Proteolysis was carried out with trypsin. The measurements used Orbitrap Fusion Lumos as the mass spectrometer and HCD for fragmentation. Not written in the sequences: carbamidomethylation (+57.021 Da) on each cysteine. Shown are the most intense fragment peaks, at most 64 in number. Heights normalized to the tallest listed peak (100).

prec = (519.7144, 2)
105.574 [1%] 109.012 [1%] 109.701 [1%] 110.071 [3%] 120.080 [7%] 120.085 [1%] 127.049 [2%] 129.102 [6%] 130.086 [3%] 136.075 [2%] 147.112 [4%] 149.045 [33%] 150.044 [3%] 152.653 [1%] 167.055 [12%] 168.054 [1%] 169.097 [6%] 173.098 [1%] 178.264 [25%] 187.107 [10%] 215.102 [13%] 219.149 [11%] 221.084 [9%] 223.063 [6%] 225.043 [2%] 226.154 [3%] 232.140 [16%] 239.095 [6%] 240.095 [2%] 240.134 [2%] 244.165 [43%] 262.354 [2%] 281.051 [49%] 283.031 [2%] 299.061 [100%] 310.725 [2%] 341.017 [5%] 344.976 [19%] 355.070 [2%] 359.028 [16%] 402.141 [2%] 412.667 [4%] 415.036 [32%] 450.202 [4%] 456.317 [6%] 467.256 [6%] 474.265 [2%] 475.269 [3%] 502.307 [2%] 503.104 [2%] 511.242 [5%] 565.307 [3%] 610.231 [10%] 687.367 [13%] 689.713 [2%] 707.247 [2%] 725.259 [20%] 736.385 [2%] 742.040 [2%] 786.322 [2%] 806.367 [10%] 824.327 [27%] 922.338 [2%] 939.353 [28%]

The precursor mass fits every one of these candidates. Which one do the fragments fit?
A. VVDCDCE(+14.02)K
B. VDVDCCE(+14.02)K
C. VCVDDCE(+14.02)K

Choose B, VDVDCCE(+14.02)K.

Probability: 0.90
Peak labels:
y7: 939.353
y6: 824.327
y5: 725.259
b2: 215.102
y4: 610.231
a2: 187.107
y1-H2O: 129.102
y6++: 412.667
y1: 147.112
y3: 450.202
y1-NH3: 130.086
y5-H2O: 707.247